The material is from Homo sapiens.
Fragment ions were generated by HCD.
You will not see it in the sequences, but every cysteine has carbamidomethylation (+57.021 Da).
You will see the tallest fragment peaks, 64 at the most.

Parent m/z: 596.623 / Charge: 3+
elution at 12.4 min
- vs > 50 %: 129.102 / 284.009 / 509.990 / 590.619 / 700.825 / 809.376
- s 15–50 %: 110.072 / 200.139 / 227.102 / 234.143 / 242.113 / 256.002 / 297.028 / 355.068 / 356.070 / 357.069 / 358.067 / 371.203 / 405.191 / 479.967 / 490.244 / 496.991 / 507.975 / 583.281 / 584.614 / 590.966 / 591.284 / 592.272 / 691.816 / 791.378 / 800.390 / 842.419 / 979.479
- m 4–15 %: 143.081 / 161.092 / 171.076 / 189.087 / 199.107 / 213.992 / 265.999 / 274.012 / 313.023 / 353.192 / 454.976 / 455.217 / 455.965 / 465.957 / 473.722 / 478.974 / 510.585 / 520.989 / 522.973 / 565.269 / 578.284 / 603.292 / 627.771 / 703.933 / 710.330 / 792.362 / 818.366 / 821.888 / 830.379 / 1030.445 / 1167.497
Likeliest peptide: STAKPEVEHPEPDHSK (strong)
Modified residues: none
Elemental formula: C76H118N22O28
Monoisotopic mass: 1786.8486 Da
Intensity explained: 57%
Bond coverage: 7 of 15
From protein: Grainyhead-like protein 1 homolog (GRHL1, Q9NZI5)
Position in protein: 77-92
Observed mass: 1786.847 Da
Order not shown by the fragments: S1-T2, A3-K4, P5-E8, P10-E11, P12-D13, S15-K16
Ion assignments: y(2) (234.143), y(3) (371.203), y(5) (583.281), y(7) (809.376), y(7)++ (405.191), y(8)++ (473.722), y(12)++ (700.825), y(14)++ (800.390), b(2) (189.087), b(8) (842.419), b(9) (979.479), b(9)++ (490.244), b(11)++ (603.292), y(1)-H2O (129.102), y(3)-H2O (353.192), y(5)-H2O (565.269), y(12)-H2O++ (691.816), b(2)-H2O (171.076), b(3)-H2O (242.113), a(2) (161.092), precursor-H2O+++ (590.619), internal PE-CO (199.107), internal AK (200.139), internal PE (227.102), internal PEVEH (592.272), imm. H (110.072)